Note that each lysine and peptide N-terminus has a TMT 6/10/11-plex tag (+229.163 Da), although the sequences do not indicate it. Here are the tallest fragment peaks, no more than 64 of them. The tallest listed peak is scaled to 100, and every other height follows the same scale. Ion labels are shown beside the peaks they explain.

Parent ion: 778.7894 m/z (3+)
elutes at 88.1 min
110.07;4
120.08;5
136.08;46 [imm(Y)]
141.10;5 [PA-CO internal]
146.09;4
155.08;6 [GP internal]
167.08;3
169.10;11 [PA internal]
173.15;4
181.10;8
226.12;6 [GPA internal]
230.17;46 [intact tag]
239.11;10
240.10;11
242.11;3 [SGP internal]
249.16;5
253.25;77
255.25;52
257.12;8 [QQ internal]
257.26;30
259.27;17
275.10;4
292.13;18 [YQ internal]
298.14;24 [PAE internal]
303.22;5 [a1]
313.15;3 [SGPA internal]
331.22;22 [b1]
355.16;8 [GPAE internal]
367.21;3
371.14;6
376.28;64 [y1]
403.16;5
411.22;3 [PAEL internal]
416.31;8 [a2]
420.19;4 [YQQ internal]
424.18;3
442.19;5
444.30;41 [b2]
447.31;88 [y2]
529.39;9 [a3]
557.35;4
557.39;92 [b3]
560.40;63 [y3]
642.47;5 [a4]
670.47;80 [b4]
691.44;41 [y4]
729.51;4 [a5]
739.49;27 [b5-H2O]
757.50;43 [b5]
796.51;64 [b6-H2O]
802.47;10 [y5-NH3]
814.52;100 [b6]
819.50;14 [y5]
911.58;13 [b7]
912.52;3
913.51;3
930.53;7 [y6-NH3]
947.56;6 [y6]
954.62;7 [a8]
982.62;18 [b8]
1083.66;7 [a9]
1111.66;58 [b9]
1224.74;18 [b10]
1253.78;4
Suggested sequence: TILLSGPAELYQQMLAK, probability 0.99
Modified residues: only the fixed ones; Calculated monoisotopic mass: 2333.3434 Da; Mass error: +1.3 ppm; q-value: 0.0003; Protein match: AAA+ ATPase domain-containing protein (KIW84_070795, A0A9D4VH48); Location: 109-125; Measured neutral mass: 2333.346 Da

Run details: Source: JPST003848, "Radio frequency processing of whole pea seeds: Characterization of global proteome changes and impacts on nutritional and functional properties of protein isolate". Source organism: Lathyrus oleraceus subsp. oleraceus. enzyme=trypsin. Instrument: Q Exactive.